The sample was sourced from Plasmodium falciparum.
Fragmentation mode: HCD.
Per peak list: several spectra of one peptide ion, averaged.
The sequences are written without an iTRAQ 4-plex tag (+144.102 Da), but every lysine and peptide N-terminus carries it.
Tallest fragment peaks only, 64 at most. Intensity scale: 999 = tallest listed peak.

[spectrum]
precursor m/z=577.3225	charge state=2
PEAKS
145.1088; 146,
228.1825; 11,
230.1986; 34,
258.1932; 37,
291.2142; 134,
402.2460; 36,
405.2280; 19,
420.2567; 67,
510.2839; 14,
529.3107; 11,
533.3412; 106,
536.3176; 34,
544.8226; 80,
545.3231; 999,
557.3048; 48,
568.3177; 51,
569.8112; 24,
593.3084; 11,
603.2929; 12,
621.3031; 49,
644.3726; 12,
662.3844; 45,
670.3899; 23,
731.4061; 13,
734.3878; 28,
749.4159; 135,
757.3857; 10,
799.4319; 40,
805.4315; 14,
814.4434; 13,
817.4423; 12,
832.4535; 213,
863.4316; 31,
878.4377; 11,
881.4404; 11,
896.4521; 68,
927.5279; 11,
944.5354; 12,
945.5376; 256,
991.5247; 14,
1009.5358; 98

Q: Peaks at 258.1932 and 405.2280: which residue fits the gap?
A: Here the gap is 147.0348, a match for methionine (M) with oxidation with its residue mass of 147.0354.

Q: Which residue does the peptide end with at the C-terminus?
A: Lysine [K].

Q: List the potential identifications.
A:
1. LM[Oxidation]SELEK (very high)

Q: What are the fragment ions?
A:
145.11  whole tag
230.20  a1
258.19  b1
291.21  y1
402.25  y2-H2O
405.23  b2
420.26  y2
533.34  y3
545.32  precursor-CH4SO²⁺
557.30  b4-CH4SO
568.32  precursor-H2O²⁺
593.31  a4
603.29  b4-H2O
621.30  b4
644.37  y4-H2O
662.38  y4
670.39  b5-CH4SO
731.41  y5-H2O
734.39  b5
749.42  y5
799.43  b6-CH4SO
832.45  y6-CH4SO
863.43  b6
878.44  y6-H2O
896.45  y6